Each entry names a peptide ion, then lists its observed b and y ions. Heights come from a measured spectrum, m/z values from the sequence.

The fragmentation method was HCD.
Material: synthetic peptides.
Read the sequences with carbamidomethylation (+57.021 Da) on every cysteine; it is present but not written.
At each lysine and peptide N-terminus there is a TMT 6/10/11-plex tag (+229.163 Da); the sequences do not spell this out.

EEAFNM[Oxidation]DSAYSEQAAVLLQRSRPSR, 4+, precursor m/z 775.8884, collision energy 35
• 175.119	0.11 y1
• 359.213	0.18 b1
• 488.255	0.27 b2
• 494.627	0.04 y13 3+
• 500.294	0.01 y8 2+
• 515.305	0.01 y4
• 537.641	0.04 y14 3+
• 556.836	0.02 y9 2+
• 559.292	0.86 b3
• 566.652	0.11 y15 3+
• 602.337	0.04 y5
• 606.370	0.04 y10 2+
• 621.006	0.21 y16 3+
• 641.889	0.15 y11 2+
• 644.685	0.06 y17 3+
• 673.696	0.09 y18 3+
• 677.407	0.26 y12 2+
• 706.361	0.98 b4
• 712.038	0.01 y19 3+
• 741.437	0.34 y13 2+
• 761.050	0.02 y20 3+
• 805.958	0.30 y14 2+
• 820.404	0.80 b5
• 849.474	1.00 y15 2+
• 931.006	0.81 y16 2+
• 966.524	0.48 y17 2+
• 1010.040	0.36 y18 2+
• 1067.554	0.22 y19 2+
• 1082.466	0.08 b7
• 1169.498	0.05 b8
• 1240.535	0.12 b9

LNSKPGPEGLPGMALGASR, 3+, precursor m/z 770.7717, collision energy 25
• 175.119	0.13 y1
• 343.254	0.12 b1
• 390.210	0.03 y4
• 430.226	0.07 y9 2+
• 451.297	0.55 b4 2+
• 457.297	0.05 b2
• 499.824	0.03 b5 2+
• 503.294	0.02 y5
• 528.334	0.17 b6 2+
• 544.329	0.02 b3
• 574.331	0.03 y6
• 628.327	0.01 y13 2+
• 641.382	0.34 b8 2+
• 669.893	0.17 b9 2+
• 705.371	0.15 y7
• 726.435	1.00 b10 2+
• 762.393	0.11 y8
• 803.472	0.04 b12 2+
• 859.445	0.56 y9
• 868.992	0.05 b13 2+
• 883.993	0.03 y16 2+
• 901.587	0.12 b4
• 904.511	0.09 b14 2+
• 927.509	0.05 y17 2+
• 961.053	0.05 b15 2+
• 972.530	0.03 y10
• 984.530	0.13 y18 2+
• 989.563	0.04 b16 2+
• 1025.082	0.02 b17 2+
• 1029.551	0.13 y11
• 1068.598	0.07 b18 2+
• 1255.646	0.04 y13
• 1312.668	0.03 y14
• 1409.721	0.14 y15
• 1451.862	0.03 b10

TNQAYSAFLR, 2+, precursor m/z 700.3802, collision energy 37
• 175.119	1.00 y1
• 288.203	0.11 y2
• 331.218	0.22 b1
• 435.271	0.04 y3
• 445.261	0.12 b2
• 506.309	0.07 y4
• 573.319	0.24 b3
• 593.341	0.10 y5
• 644.357	0.47 b4
• 756.404	0.11 y6
• 807.420	0.22 b5
• 827.441	0.16 y7
• 894.452	0.31 b6
• 955.500	0.12 y8
• 965.489	0.39 b7
• 1069.542	0.21 y9
• 1112.557	0.22 b8
• 1225.641	0.15 b9

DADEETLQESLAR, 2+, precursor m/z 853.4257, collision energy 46
• 175.119	0.90 y1
• 246.156	0.16 y2
• 345.197	0.70 b1
• 359.240	0.08 y3
• 416.234	0.19 b2
• 446.272	0.35 y4
• 531.261	1.00 b3
• 575.315	0.06 y5
• 660.304	0.59 b4
• 703.373	0.06 y6
• 789.346	0.74 b5
• 816.457	0.05 y7
• 890.394	0.46 b6
• 917.505	0.08 y8
• 1003.478	0.09 b7
• 1046.548	0.05 y9
• 1131.537	0.05 b8
• 1175.590	0.09 y10
• 1260.579	0.02 b9
• 1361.654	0.04 y12

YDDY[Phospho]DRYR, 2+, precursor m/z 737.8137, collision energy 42
• 175.119	1.00 y1
• 338.182	0.88 y2
• 393.234	0.38 b1
• 494.283	0.44 y3
• 508.260	0.85 b2
• 569.226	0.19 b6 2+
• 623.287	0.97 b3
• 650.758	0.11 b7 2+
• 852.340	0.16 y5
• 866.317	0.12 b4
• 967.367	0.12 y6
• 981.344	0.39 b5
• 1082.394	0.10 y7
• 1300.508	0.12 b7

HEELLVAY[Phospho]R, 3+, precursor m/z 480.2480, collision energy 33
• 175.119	0.17 y1
• 184.118	0.02 b1 2+
• 248.639	0.12 b2 2+
• 294.631	0.05 y4 2+
• 313.161	0.69 b3 2+
• 367.229	0.24 b1
• 369.703	0.40 b4 2+
• 418.149	0.11 y2
• 426.245	0.06 b5 2+
• 489.186	0.73 y3
• 496.272	0.13 b2
• 588.254	1.00 y4
• 625.314	0.67 b3
• 701.338	0.40 y5
• 738.398	0.51 b4
• 814.422	0.09 y6
• 851.482	0.11 b5

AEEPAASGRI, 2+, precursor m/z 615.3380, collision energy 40
• 132.102	0.01 y1
• 301.207	0.09 b1
• 345.224	0.01 y3
• 430.250	0.14 b2
• 432.257	0.02 y4
• 503.294	0.01 y5
• 549.791	0.09 b9 2+
• 559.292	1.00 b3
• 574.331	0.01 y6
• 656.345	0.03 b4
• 671.383	0.22 y7
• 727.382	0.13 b5
• 798.419	0.09 b6
• 800.426	0.04 y8
• 885.452	0.04 b7
• 929.469	0.04 y9
• 942.473	0.03 b8